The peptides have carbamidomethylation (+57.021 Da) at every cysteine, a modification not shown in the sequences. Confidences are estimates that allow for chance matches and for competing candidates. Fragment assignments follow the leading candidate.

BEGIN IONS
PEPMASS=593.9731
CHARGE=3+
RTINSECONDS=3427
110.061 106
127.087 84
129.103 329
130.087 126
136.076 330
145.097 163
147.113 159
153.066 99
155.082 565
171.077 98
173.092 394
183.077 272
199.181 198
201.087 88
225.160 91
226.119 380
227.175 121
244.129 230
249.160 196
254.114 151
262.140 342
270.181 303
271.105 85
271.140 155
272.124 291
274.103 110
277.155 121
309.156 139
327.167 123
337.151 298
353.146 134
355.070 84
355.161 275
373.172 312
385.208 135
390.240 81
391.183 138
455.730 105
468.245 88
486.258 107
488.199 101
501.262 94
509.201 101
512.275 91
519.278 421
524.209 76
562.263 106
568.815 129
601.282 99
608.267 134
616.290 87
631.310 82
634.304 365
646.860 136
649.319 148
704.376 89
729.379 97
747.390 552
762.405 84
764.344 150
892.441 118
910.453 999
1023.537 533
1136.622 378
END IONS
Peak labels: 147.113 -> y1; 262.140 -> y2; 391.183 -> y3; 519.278 -> y4; 634.304 -> y5; 747.390 -> y6; 910.453 -> y7; 455.730 -> y7^2+; 1023.537 -> y8; 512.275 -> y8^2+; 1136.622 -> y9; 568.815 -> y9^2+; 646.860 -> y11^2+; 704.376 -> y12^2+; 201.087 -> b2; 272.124 -> b3; 373.172 -> b4; 488.199 -> b5; 129.103 -> y1-H2O; 130.087 -> y1-NH3; 501.262 -> y4-H2O; 616.290 -> y5-H2O; 729.379 -> y6-H2O; 892.441 -> y7-H2O; 183.077 -> b2-H2O; 254.114 -> b3-H2O; 355.161 -> b4-H2O; 173.092 -> a2; 244.129 -> a3; 199.181 -> int LL-CO; 227.175 -> int LL; 249.160 -> int LY-CO; 270.181 -> int GVL; 274.103 -> int TN[Deamidated]G; 277.155 -> int LY; 385.208 -> int N[Deamidated]GVL; 390.240 -> int LLY; 486.258 -> int LDKE; 136.076 -> imm. Y
Sequences that fit:
1. EAATN[Deamidated]GVLLYLDKEDK (prob. 99%)
Modified residues: deamidation on N5
Chemical formula: C78H126N18O29
Explained intensity: 71%
Backbone bonds with an ion: 13 of 15
Protein: Cerebellin-4 (CBLN4, Q9NTU7)

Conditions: Taxon: Homo sapiens. Protein digestion was performed with trypsin. The fragments were produced by HCD.